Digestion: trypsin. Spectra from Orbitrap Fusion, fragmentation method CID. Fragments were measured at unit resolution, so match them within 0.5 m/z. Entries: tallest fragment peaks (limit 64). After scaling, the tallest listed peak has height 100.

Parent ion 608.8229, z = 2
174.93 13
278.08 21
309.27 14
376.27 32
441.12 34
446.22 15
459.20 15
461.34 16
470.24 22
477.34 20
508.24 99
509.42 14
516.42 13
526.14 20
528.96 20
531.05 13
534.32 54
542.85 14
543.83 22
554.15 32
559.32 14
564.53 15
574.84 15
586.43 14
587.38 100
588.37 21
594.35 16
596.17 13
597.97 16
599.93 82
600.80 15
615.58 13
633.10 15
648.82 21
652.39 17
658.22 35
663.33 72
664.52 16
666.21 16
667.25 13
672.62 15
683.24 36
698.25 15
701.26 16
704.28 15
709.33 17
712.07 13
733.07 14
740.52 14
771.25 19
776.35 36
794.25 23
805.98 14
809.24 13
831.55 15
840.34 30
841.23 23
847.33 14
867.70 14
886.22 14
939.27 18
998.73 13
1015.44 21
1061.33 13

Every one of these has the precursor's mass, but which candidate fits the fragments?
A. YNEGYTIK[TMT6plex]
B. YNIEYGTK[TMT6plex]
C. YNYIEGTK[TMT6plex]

Final answer: C, YNYIEGTK[TMT6plex]. Compare the matched b and y ions: 5 for A, 9 for B and 13 for C.

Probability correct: 99%
Annotated peaks:
376.27	y1
477.34	y2
534.32	y3
663.33	y4
776.35	y5
470.24	y6^2+
278.08	b2
441.12	b3
554.15	b4
683.24	b5
666.21	b5-NH3
599.93	parent-H2O^2+
664.52	y4 M+1